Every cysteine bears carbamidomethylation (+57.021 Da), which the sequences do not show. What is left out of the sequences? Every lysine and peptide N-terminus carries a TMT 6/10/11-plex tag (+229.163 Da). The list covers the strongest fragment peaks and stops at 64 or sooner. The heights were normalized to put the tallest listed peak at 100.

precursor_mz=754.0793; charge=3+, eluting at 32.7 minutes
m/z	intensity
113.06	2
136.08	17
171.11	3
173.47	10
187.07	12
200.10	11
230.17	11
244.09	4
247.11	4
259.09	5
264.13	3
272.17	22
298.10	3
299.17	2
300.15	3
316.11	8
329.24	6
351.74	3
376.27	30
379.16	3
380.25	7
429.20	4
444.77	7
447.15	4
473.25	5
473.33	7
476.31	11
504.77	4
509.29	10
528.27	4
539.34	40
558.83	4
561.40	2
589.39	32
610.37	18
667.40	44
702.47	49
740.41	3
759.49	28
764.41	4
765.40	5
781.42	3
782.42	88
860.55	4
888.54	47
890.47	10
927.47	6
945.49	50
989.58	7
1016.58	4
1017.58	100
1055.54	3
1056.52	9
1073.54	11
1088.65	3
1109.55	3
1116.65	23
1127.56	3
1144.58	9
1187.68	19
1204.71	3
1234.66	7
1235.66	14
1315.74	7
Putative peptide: VFILGEEVAQYN(deam)GAYK
Conf.: 0.99
Close rivals: n/a
Formula: C100[13C]8H164N20[15N]2O30
Calculated mass: 2259.2193 Da
Explained intensity: 83%
Bonds covered: 15 of 15
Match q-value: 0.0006
Organism: Chaetomium thermophilum
Precursor neutral mass: 2259.216 Da
Order not fixed by the main ion series: none
Annotation:
m/z 136.08: imm. Y
m/z 171.11: LG internal
m/z 187.07: GE internal
m/z 200.10: AQ internal
m/z 230.17: intact tag
m/z 244.09: N(deam)GA internal
m/z 259.09: EE internal
m/z 298.10: GEE-H2O internal
m/z 299.17: VAQ internal
m/z 300.15: LGE internal
m/z 316.11: GEE internal
m/z 329.24: b1
m/z 376.27: y1
m/z 429.20: LGEE internal
m/z 473.25: y6^2
m/z 476.31: b2
m/z 539.34: y2
m/z 561.40: a3
m/z 589.39: b3
m/z 610.37: y3
m/z 667.40: y4
m/z 702.47: b4
m/z 759.49: b5
m/z 765.40: y5-NH3
m/z 782.42: y5
m/z 860.55: a6
m/z 888.54: b6
m/z 945.49: y6
m/z 989.58: a7
m/z 1017.58: b7
m/z 1056.52: y7-NH3
m/z 1073.54: y7
m/z 1088.65: a8
m/z 1116.65: b8
m/z 1127.56: y8-NH3
m/z 1144.58: y8
m/z 1187.68: b9
m/z 1315.74: b10

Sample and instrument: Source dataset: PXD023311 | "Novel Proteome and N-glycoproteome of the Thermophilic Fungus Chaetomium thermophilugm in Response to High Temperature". The sample was sourced from Thermochaetoides thermophila. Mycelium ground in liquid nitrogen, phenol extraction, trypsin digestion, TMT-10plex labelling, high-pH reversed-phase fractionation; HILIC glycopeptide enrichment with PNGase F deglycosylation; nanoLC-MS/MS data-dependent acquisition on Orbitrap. Experimental condition: strain: CGMCC 3.17990; material: mycelium; medium: CCM medium; time: 3 days growth; temperature: 30, 50 and 55 °C mixed in one TMT set; fraction: 1. The peptides result from digestion with trypsin. How were the spectra acquired? On Q Exactive Plus, using HCD.